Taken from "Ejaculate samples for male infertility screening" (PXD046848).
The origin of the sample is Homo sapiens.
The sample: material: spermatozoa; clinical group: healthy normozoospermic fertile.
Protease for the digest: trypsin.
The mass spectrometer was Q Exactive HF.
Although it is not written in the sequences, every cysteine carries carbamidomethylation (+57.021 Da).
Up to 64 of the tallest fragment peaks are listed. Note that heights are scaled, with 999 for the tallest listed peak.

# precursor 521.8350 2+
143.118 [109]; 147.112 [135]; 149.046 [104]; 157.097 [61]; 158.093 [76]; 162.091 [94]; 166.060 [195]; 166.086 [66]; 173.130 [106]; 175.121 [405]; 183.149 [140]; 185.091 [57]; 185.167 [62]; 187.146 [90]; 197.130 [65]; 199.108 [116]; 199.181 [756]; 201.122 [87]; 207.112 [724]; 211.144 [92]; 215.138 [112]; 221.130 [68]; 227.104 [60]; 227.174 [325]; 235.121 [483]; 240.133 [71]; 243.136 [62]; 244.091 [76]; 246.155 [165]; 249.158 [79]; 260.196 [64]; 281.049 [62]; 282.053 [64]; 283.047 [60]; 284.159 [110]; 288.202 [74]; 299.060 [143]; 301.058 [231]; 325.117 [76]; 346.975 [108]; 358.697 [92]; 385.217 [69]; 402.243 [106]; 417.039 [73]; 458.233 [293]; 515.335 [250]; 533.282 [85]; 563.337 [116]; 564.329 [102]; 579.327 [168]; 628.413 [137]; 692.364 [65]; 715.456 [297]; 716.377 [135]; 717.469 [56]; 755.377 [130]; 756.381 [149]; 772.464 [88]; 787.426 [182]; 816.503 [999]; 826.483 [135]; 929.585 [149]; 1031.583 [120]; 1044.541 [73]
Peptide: ILTSILNIR
Reliability: 0.99
Modifications: none
Formula: C47H87N13O13
Theoretical neutral mass: 1041.6546 Da
Mass error: +0.8 ppm
Share of listed intensity explained: 36%
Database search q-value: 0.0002
Protein's organism: Homo sapiens
Observed mass: 1041.655 Da
Order taken from the database: none
What each peak is:
158.093	y1-17
175.121	y1
199.181	a2
227.174	b2
288.202	y2
385.217	y3-17
402.243	y3
515.335	y4
628.413	y5
715.456	y6
816.503	y7
929.585	y8